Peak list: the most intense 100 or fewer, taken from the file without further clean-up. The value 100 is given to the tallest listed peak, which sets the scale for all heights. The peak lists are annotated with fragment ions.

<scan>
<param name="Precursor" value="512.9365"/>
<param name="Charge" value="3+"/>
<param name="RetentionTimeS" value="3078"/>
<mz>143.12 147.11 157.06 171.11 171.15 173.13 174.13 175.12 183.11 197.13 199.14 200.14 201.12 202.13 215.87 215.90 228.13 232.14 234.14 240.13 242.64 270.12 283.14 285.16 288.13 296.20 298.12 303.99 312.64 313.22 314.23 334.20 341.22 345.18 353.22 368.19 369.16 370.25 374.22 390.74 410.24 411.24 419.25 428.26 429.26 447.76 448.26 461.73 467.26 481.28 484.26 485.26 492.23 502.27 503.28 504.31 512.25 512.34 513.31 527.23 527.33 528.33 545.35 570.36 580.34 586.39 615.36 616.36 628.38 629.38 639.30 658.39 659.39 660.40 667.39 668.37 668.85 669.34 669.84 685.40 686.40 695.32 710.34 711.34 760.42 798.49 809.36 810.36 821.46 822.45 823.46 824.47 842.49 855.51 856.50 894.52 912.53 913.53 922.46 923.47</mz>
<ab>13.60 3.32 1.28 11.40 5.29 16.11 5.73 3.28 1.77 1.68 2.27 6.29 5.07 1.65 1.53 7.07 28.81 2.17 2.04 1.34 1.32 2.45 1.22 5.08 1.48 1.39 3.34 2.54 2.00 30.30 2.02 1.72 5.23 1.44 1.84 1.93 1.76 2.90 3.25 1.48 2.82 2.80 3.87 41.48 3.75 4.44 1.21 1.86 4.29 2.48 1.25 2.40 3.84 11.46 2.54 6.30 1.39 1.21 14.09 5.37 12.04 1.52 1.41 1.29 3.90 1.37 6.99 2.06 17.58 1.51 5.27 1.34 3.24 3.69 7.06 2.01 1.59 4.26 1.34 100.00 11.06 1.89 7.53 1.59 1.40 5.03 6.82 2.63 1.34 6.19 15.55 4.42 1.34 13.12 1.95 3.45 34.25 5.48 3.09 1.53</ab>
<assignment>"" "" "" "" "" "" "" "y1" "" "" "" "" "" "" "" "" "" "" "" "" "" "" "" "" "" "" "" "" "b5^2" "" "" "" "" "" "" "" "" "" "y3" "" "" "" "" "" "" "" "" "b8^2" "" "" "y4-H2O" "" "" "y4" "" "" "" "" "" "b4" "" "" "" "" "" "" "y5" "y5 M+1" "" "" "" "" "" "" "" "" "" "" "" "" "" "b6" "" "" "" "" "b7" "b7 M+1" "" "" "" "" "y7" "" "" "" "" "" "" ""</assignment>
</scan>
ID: HEM[+15.9949]LPANLIQAQR
P(correct): 0.90
Other possibilities: none close
PTMs: oxidation on M3 | Formula: C65H109N21O20S | Explained intensity: 8% | Bonds covered: 8 of 12 | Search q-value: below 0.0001 | Neutral mass: 1535.788 Da | Stretches of unproven order: H1-L4, A11-Q12

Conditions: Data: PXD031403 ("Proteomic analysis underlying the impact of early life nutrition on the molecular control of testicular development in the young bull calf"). Sample source (organism): Bos taurus. The sample: material: testes parenchyma. Digestion enzyme: trypsin. These are HCD spectra acquired on Q Exactive.